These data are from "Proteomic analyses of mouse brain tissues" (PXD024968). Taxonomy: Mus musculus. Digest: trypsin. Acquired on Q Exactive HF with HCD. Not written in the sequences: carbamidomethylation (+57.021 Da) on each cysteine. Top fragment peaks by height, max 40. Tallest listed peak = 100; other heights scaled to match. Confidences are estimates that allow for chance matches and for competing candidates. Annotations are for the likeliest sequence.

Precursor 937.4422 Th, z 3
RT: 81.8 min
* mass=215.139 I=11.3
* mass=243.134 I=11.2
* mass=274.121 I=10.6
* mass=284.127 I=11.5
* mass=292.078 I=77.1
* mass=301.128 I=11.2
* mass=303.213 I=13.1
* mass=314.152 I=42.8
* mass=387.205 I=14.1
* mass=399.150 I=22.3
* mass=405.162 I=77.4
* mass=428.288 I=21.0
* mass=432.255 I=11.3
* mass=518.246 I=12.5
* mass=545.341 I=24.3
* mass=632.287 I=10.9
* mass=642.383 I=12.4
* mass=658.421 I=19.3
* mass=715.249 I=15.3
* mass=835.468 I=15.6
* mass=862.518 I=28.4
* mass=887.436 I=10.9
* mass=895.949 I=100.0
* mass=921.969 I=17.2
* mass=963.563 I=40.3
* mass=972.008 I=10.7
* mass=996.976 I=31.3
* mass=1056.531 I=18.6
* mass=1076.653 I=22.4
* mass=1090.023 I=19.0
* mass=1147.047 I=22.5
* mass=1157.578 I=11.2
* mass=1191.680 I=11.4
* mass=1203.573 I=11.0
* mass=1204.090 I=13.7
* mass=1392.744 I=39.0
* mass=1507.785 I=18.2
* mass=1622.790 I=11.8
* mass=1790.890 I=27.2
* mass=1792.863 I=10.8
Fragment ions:
m/z 303.213: y2 +RK
m/z 432.255: y3 +E
m/z 545.341: y4 +I
m/z 658.421: y5 +I
m/z 862.518: y7 +GF
m/z 963.563: y8 +T
m/z 1076.653: y9 +I
m/z 1191.680: y10 +D
m/z 1392.744: y13 +GGS
m/z 1507.785: y14 +D
m/z 1622.790: y15 +D
m/z 1790.890: y17 +PA
m/z 895.949: y17^2+
m/z 996.976: y19^2+ +SD
m/z 1090.023: y20^2+ +W
m/z 1147.047: y21^2+ +N
m/z 1203.573: y22^2+ +L
m/z 292.078: b2 +MC
m/z 405.162: b3 +L
m/z 518.246: b4 +L
m/z 632.287: b5 +N
m/z 887.436: y17-NH3^2+
m/z 215.139: int. IT
m/z 243.134: int. IE
m/z 274.121: int. CL
m/z 301.128: int. NW
m/z 387.205: int. CLL
m/z 399.150: int. DPAD
Interpretation: MCLLNWSDPADDGGSDITGFIIERK
Conf.: almost certain, 99%
Other contenders: none close
Mods: only the fixed ones
Molecular formula: C121H188N32O41S2
Backbone bonds with an ion: 17 of 24
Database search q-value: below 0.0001
Observed mass: 2809.305 Da